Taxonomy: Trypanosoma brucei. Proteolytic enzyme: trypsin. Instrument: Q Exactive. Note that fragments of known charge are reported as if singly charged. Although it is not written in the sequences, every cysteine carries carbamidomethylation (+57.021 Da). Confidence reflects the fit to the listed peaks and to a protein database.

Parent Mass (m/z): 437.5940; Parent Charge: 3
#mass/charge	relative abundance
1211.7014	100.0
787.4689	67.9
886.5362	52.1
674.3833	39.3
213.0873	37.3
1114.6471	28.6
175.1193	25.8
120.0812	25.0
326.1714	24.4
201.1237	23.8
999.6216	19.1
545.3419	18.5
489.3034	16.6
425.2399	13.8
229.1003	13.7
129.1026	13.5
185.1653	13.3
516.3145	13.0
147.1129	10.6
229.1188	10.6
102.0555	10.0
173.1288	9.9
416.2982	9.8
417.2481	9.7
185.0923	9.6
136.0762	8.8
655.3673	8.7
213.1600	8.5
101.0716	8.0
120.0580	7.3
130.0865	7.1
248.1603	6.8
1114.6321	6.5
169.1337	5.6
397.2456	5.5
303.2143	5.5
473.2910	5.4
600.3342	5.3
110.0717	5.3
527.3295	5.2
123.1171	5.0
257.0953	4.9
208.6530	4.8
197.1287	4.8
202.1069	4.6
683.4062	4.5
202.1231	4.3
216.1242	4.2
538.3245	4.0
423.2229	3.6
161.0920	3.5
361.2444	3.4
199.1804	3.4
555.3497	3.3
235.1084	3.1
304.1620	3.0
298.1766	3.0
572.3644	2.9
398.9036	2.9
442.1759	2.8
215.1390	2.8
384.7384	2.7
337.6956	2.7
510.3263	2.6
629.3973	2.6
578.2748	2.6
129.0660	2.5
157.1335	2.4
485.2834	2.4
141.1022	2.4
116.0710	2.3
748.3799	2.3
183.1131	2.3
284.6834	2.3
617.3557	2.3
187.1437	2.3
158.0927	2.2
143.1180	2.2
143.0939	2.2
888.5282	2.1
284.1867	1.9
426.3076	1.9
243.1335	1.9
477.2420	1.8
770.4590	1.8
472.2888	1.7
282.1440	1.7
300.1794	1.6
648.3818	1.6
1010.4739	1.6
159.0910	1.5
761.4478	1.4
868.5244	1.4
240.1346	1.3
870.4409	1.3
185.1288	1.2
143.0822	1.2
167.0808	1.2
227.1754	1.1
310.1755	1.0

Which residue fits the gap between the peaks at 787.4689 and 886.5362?
Here the gap is 99.0673, a match for valine (V) with its residue mass of 99.0684.

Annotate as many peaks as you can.
175.12 (y1) | 303.21 (y2) | 416.30 (y3) | 208.65 (y3++) | 545.34 (y4) | 674.38 (y5) | 337.70 (y5++) | 787.47 (y6) | 886.54 (y7) | 999.62 (y8) | 1114.65 (y9) | 1211.70 (y10) | 197.13 (b2) | 425.24 (b4) | 158.09 (y1-NH3) | 527.33 (y4-H2O) | 868.52 (y7-H2O) | 169.13 (a2) | 397.25 (a4) | 185.09 (int. PD-CO) | 185.17 (int. IV-CO) | 201.12 (int. DI-CO) | 213.09 (int. PD) | 213.16 (int. IV) | 215.14 (int. LE-CO) | 229.12 (int. DI) | 243.13 (int. LE) | 326.17 (int. PDI) | 538.32 (int. PDIVL) | 102.06 (Imm-E)

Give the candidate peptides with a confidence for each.
VPDIVLEELKR (99%)

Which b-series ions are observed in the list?
b2 and b4.